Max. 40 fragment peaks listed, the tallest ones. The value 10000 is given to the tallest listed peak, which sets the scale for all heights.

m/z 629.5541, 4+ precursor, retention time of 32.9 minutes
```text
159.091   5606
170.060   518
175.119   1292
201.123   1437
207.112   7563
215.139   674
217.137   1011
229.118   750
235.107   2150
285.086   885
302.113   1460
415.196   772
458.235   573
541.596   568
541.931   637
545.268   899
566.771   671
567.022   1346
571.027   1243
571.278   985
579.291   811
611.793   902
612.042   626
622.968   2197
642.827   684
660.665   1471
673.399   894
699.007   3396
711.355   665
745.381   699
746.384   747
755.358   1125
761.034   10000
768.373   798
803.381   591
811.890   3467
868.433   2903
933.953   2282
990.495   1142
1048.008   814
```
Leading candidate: AYWDIMISNHQNSNRYLYAR
Conf.: almost certain
Close rivals: none found
Modifications: none; Precursor error: +0.4 ppm; Share of listed intensity explained: 85%; Bond coverage: 11 of 19; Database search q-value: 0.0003
What each peak is:
```text
159.091   5606 [imm(W)]
170.060   518 [?]
175.119   1292 [y1]
201.123   1437 [int(IS)]
207.112   7563 [a2]
215.139   674 [?]
217.137   1011 [?]
229.118   750 [int(DI)]
235.107   2150 [b2]
285.086   885 [?]
302.113   1460 [int(WD)]
415.196   772 [int(WDI)]
458.235   573 [?]
541.596   568 [y13+++]
541.931   637 [y13+++ iso1]
545.268   899 [?]
566.771   671 [?]
567.022   1346 [?]
571.027   1243 [y18++++]
571.278   985 [y18++++ iso1]
579.291   811 [y14+++]
611.793   902 [y19++++]
612.042   626 [y19++++ iso1]
622.968   2197 [y15+++]
642.827   684 [y10++]
660.665   1471 [y16+++]
673.399   894 [?]
699.007   3396 [y17+++]
711.355   665 [y11++]
745.381   699 [?]
746.384   747 [?]
755.358   1125 [?]
761.034   10000 [y18+++]
768.373   798 [y12++]
803.381   591 [y13-NH3++]
811.890   3467 [y13++]
868.433   2903 [y14++]
933.953   2282 [y15++]
990.495   1142 [y16++]
1048.008   814 [y17++]
```

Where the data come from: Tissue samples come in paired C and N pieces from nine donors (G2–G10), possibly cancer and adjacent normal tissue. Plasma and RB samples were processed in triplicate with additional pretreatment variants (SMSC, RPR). Conditions of this sample: material: plasma. Proteins were subjected to digestion with trypsin. Fragmentation used: HCD.